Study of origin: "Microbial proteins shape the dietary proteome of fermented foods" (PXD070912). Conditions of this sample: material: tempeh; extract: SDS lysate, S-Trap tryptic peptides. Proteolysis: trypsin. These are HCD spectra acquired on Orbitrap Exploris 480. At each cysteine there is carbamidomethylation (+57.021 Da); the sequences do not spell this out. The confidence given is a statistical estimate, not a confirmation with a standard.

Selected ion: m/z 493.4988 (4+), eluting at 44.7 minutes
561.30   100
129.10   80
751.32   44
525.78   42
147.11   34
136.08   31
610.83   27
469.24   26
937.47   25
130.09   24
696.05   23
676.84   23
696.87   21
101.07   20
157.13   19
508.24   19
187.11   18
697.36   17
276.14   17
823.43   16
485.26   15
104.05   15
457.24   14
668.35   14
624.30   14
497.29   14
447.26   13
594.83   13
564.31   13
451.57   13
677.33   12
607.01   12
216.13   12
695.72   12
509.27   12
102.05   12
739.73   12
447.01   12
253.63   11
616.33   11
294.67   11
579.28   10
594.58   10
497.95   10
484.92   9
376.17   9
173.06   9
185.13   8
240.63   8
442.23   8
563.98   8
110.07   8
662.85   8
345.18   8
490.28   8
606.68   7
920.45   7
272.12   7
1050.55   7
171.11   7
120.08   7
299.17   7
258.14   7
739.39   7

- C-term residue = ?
  K, lysine.

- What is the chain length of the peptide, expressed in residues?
  Length: 18 residues.

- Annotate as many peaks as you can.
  {"imm(Q)": 101.07, "imm(E)": 102.05, "y1-H2O": 129.10, "y1-NH3": 130.09, "imm(Y)": 136.08, "y1": 147.11, "int AL-CO": 157.13, "int VA": 171.11, "int GD": 173.06, "int AL": 185.13, "b2": 216.13, "y2-NH3": 258.14, "int GDV": 272.12, "int ALN": 299.17, "b3": 345.18, "b7++": 376.17, "y8++": 469.24, "b4": 508.24, "y4": 509.27, "y9++": 525.78, "y10++": 561.30, "b5": 579.28, "y11++": 610.83, "y5": 624.30, "y12++": 668.35, "b7": 751.32, "y7": 823.43, "y8-NH3": 920.45, "y8": 937.47, "y9": 1050.55}

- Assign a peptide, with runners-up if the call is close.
  * SKEYAGDVALNAKDYAQK (near certain)